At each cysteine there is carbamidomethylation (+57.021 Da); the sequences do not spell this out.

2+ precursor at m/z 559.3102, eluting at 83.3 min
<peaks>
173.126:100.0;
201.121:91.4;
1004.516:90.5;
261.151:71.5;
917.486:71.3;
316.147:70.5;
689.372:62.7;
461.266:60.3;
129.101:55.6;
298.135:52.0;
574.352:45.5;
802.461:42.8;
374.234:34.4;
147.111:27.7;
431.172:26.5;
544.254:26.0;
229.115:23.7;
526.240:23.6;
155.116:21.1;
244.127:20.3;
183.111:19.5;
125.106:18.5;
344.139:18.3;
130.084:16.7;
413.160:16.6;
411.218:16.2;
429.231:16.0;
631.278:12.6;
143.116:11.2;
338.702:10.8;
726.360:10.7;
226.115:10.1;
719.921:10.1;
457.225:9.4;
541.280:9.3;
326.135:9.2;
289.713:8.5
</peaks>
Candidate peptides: {"LSDLDLSLNK": 0.99}
Mods: none; Calculated mass: 1116.6027 Da; Intensity explained: 89%; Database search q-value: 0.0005; Precursor neutral mass: 1116.606 Da
Fragment annotation:
  173.126 a2
  201.121 b2
  1004.516 y9
  261.151 y2
  917.486 y8
  316.147 b3
  689.372 y6
  461.266 y4
  129.101 y1-H2O
  298.135 b3-H2O
  574.352 y5
  802.461 y7
  374.234 y3
  147.111 y1
  431.172 internal SDLD
  544.254 b5
  229.115 internal DL
  526.240 b5-H2O
  244.127 y2-NH3
  183.111 b2-H2O
  344.139 internal DLD
  130.084 y1-NH3
  411.218 b4-H2O
  429.231 b4
  726.360 b7-H2O
  457.225 internal DLDL

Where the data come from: Experimental condition: organism: Nicotiana benthamiana. Proteolysis: trypsin. Data were collected with HCD fragmentation on Orbitrap Exploris 480.